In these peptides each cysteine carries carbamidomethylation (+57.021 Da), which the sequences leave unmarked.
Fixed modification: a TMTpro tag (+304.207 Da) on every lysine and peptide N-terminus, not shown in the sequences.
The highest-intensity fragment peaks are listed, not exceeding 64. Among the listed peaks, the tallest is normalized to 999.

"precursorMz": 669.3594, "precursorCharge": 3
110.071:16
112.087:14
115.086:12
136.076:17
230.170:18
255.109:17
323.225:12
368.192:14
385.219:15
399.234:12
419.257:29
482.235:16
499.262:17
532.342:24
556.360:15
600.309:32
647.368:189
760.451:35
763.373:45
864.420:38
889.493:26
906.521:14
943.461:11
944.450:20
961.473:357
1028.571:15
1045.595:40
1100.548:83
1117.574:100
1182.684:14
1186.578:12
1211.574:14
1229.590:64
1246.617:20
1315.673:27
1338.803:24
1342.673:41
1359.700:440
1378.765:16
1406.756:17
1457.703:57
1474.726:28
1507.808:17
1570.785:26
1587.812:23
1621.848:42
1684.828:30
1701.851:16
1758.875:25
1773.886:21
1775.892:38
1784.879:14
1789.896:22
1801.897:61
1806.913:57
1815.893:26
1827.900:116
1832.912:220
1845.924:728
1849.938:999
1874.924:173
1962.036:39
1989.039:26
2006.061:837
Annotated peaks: 112.087 -> Imm-R-NH3; 136.076 -> Imm-Y; 255.109 -> y2-NH3; 368.192 -> y3-NH3; 385.219 -> y3; 399.234 -> IER internal; 419.257 -> b1; 482.235 -> y4-NH3; 499.262 -> y4; 532.342 -> b2; 600.309 -> y5; 647.368 -> b3; 760.451 -> b4; 763.373 -> y6; 864.420 -> y7; 889.493 -> b5; 943.461 -> y8-H2O; 944.450 -> y8-NH3; 961.473 -> y8; 1028.571 -> b6-NH3; 1045.595 -> b6; 1100.548 -> y9-NH3; 1117.574 -> y9; 1229.590 -> y10-NH3; 1246.617 -> y10; 1342.673 -> y11-NH3; 1359.700 -> y11; 1378.765 -> a9; 1406.756 -> b9; 1457.703 -> y12-NH3; 1474.726 -> y12; 1507.808 -> b10; 1570.785 -> y13-NH3; 1587.812 -> y13; 1621.848 -> b11; 2006.061 -> precursor
ID: NLDIERPTYTNLN(-nh3)R
Probability: 0.70
Other candidates: none found
Measured neutral mass: 2005.056 Da

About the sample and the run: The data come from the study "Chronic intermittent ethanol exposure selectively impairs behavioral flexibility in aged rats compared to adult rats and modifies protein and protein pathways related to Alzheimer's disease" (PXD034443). Sample species: Rattus norvegicus. Peptides were generated by digestion with trypsin. Acquisition instrument: Q Exactive HF.